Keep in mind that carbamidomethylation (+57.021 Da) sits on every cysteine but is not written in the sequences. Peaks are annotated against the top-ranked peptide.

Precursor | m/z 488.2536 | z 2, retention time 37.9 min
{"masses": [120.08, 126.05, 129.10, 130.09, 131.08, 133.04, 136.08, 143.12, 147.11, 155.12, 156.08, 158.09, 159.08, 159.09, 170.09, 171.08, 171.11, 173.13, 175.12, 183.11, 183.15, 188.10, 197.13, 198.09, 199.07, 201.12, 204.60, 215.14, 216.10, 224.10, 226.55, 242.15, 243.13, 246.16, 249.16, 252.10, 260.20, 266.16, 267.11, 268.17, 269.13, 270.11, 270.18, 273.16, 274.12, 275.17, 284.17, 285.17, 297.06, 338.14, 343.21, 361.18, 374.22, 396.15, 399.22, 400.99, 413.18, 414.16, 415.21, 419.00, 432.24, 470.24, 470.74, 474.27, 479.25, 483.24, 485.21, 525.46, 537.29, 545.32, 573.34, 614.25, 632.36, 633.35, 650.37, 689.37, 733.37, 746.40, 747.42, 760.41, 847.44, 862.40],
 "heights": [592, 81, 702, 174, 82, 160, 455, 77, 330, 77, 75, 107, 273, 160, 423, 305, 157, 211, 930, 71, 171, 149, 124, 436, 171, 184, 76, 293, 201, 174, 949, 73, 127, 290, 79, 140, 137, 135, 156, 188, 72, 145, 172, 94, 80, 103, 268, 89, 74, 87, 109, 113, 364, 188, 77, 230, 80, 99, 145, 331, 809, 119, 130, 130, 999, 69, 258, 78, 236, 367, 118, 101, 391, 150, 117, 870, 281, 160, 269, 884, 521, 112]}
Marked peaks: 175.12: y1, 246.16: y2, 432.24: y3, 545.32: y4, 273.16: y4++, 632.36: y5, 689.37: y6, 760.41: y7, 847.44: y8, 216.10: b2, 158.09: y1-NH3, 415.21: y3-NH3, 198.09: b2-H2O, 199.07: b2-NH3, 269.13: b3-H2O, 270.11: b3-NH3, 413.18: b5-H2O, 414.16: b5-NH3, 188.10: a2, 479.25: precursor-H2O++, 131.08: internal SA-CO, 159.08: internal SA, 173.13: internal SI-CO, 183.11: internal SI-H2O, 201.12: internal SI, 159.09: W immonium
First choice: QSAGSIWAR (prob. 0.99)
Mods: none; Elemental formula: C42H66N14O13; Calculated mass: 974.4934 Da; Explained intensity: 44%; Protein match: Polyribonucleotide nucleotidyltransferase (pnp, A0ABX5QTR9); Residues: 25-33; Protein's organism: Fervidobacterium changbaicum; Measured neutral mass: 974.493 Da; Stretches of unproven order: none

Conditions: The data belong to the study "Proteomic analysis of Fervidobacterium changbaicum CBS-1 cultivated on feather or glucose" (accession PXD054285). Material from Fervidobacterium changbaicum was analysed. Comparative shotgun proteomics of the thermophilic bacterium Fervidobacterium changbaicum CBS-1 grown anaerobically on chicken feather or glucose as sole carbon source. Cellular proteome and exoproteome were analysed to find enzymes involved in feather keratin degradation. Sample conditions: strain: CBS-1; genome: CP026721. Cleaved with trypsin. Instrument for these spectra: Orbitrap Exploris 480.